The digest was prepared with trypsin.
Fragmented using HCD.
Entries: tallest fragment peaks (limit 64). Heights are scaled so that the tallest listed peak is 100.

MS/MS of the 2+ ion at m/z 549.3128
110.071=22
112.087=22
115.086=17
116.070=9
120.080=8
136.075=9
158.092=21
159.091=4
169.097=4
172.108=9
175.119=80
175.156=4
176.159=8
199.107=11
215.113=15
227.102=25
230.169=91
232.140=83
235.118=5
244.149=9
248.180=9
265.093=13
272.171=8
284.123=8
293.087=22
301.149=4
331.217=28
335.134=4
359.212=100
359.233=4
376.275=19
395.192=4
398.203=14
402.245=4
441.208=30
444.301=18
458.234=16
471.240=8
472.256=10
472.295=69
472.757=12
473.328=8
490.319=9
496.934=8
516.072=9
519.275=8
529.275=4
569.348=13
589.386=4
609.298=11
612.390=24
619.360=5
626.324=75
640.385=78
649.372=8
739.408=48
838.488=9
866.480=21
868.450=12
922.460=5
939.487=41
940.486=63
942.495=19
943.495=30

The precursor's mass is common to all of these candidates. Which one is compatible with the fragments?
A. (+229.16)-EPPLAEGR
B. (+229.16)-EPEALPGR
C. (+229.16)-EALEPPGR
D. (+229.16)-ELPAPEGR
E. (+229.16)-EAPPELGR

Option D. The b and y ion matches total 5 for A, 5 for B, 5 for C, 11 for D and 5 for E.

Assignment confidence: confident
Assigned peaks:
- 175.119: y1
- 232.140: y2
- 458.234: y4
- 529.275: y5
- 626.324: y6
- 739.408: y7
- 359.212: b1
- 472.295: b2
- 569.348: b3
- 640.385: b4
- 866.480: b6
- 158.092: y1-NH3
- 215.113: y2-NH3
- 441.208: y4-NH3
- 609.298: y6-NH3
- 331.217: a1
- 444.301: a2
- 612.390: a4
- 838.488: a6
- 169.097: internal PA
- 199.107: internal PE-CO
- 227.102: internal PE
- 284.123: internal PEG
- 395.192: internal PAPE
- 112.087: imm R-NH3
- 230.169: tag ion